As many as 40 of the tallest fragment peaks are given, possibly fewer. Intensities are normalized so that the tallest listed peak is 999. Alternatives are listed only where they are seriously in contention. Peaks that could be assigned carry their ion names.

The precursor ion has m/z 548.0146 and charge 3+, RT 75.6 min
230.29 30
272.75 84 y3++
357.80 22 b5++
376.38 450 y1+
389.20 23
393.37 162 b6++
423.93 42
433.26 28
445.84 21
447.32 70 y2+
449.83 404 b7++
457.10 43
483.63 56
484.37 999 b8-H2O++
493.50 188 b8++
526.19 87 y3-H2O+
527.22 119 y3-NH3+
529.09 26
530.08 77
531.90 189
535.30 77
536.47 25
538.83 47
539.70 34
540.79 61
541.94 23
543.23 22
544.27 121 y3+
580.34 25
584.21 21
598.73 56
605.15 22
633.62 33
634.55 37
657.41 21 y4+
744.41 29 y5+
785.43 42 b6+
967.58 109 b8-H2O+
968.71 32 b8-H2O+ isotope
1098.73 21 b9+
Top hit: [TMT6plex]-ATAK[Acetyl]AALSLPAK[TMT6plex]
Confidence in the match: 0.99
Alternative assignments: -
Mods: a TMT 6/10/11-plex tag on the N-terminus, acetylation on K4 and a TMT 6/10/11-plex tag on K12
Formula: C69[13C]8H134N16[15N]2O20
Mass error: -0.7 ppm
Share of listed intensity explained: 74%
Bonds covered: 7 of 11
Source protein: Nucleolar and coiled-body phosphoprotein 1 (NOLC1, Q14978)
Location: 449-460
Species: Homo sapiens
Order not shown by the fragments: A1-A5

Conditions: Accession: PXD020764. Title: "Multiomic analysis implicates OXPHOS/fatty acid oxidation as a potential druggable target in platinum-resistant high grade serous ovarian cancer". The sample was taken from Homo sapiens. Paired high grade serous ovarian cancer cell lines taken from three patients before and after acquiring platinum resistance were treated with carboplatin (8 and 24 hours) or vehicle, in biological triplicate, and profiled by multiomics to find pathways linked to resistance. These runs are the acetylome of the cell lines, multiplexed as six TMT-10plex groups, each with a pooled bridge channel. Conditions of this sample: material: cells; health: high grade serous ovarian cancer; extract: acetyl-lysine peptide enrichment (acetylome); multiplexed conditions: cell line pairs (platinum-sensitive and resistant), carboplatin 8 h, 24 h or vehicle, plus bridge channel. Protease used: trypsin. MS/MS on Orbitrap Fusion, fragmentation by CID. Fragment tolerance: 0.5 m/z.